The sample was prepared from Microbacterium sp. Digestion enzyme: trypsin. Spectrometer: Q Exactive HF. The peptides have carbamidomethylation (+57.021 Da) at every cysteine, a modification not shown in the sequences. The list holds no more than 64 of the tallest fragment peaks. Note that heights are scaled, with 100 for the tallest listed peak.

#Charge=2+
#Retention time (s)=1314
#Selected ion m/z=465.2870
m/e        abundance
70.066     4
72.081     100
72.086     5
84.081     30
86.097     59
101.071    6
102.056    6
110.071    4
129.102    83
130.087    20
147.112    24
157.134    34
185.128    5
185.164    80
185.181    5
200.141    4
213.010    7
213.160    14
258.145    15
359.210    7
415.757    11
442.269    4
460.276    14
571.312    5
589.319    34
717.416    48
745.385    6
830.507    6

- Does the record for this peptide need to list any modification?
  No, there is none to report.

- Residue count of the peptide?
  The peptide is 8 residues long.

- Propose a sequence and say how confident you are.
  VLKEALEK (prob. 0.99)

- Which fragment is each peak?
  147.112: y1, 460.276: y4, 589.319: y5, 717.416: y6, 359.210: y6++, 830.507: y7, 415.757: y7++, 213.160: b2, 129.102: y1-H2O, 130.087: y1-NH3, 258.145: y2-H2O, 442.269: y4-H2O, 571.312: y5-H2O, 185.164: a2, 157.134: int. AL-CO, 185.128: int. AL, 72.081: immonium V, 84.081: immonium K-NH3, 86.097: immonium L/I, 102.056: immonium E

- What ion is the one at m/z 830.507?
  m/z 830.507 corresponds to y7, i.e. the last 7 residues (LKEALEK), charge 1+.